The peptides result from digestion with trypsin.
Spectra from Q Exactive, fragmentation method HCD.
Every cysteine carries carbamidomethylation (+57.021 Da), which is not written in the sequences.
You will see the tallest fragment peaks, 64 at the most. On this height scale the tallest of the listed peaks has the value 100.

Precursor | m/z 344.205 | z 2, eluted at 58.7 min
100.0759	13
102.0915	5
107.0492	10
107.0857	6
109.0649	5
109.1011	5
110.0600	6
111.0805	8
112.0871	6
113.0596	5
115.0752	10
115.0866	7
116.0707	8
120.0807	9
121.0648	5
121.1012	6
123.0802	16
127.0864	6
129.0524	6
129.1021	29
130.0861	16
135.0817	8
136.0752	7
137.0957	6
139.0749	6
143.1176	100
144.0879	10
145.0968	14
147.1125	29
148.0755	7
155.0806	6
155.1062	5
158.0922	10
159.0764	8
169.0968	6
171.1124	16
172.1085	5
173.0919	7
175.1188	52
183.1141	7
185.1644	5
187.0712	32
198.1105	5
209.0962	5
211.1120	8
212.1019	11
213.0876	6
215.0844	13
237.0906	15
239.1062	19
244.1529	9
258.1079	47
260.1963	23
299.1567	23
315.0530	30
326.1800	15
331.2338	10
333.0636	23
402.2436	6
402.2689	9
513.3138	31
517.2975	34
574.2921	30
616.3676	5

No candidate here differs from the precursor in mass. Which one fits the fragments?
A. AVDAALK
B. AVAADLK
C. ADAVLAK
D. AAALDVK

The answer is A.

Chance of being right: 99%
Assignments: y1 147.1125, y2 260.1963, y3 331.2338, y4 402.2689, y5 517.2975, y6 616.3676, b2 171.1124, y1-H2O 129.1021, y1-NH3 130.0861, a2 143.1176, int DAA 258.1079